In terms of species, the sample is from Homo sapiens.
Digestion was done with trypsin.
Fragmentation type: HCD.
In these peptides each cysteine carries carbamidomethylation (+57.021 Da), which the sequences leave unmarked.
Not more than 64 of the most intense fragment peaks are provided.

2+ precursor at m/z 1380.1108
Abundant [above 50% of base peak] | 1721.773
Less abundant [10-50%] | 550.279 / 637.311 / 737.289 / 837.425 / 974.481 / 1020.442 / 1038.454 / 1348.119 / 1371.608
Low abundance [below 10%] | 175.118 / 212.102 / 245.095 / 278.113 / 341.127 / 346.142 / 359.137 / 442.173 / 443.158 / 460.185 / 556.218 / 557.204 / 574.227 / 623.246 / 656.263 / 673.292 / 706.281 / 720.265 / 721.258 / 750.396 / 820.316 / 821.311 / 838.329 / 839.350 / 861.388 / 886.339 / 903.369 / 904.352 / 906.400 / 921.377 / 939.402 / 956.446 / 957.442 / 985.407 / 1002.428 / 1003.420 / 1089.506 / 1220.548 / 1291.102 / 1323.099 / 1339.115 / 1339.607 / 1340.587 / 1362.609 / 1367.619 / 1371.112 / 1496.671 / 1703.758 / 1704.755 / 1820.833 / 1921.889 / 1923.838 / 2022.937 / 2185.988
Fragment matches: 175.118 -> y1, 550.279 -> y4, 637.311 -> y5, 750.396 -> y6, 837.425 -> y7, 974.481 -> y8, 1089.506 -> y9, 1220.548 -> y10, 1367.619 -> y11, 1496.671 -> y12, 1721.773 -> y14, 861.388 -> y14^2+, 1820.833 -> y15, 1921.889 -> y16, 2022.937 -> y17, 2185.988 -> y18, 1323.099 -> y22^2+, 212.102 -> b2, 359.137 -> b3, 460.185 -> b4, 574.227 -> b5, 737.289 -> b6, 838.329 -> b7, 1038.454 -> b9, 1703.758 -> y14-18, 1704.755 -> y14-17, 341.127 -> b3-18, 442.173 -> b4-18, 443.158 -> b4-17, 556.218 -> b5-18, 557.204 -> b5-17, 673.292 -> b6-64, 720.265 -> b6-17, 821.311 -> b7-17, 921.377 -> b8-18, 1020.442 -> b9-18, 1348.119 -> p-64^2+, 1371.112 -> p-18^2+, 1371.608 -> p-17^2+, 245.095 -> PM(+15.99) internal, 278.113 -> NY internal, 346.142 -> PM(+15.99)T internal, 623.246 -> PM(+15.99)TNY internal
Candidate: NPM(+15.99)TNYTTVPQEFMDHSISPFMR
Confidence in the match: firm, 99%
Modified residues: oxidation on M3 | Calculated monoisotopic mass: 2758.2189 Da | Intensity explained: 83% | Backbone bonds with an ion: 19 of 22 | Measured neutral mass: 2758.207 Da | Order not fixed by the main ion series: P10-Q11, P20-M22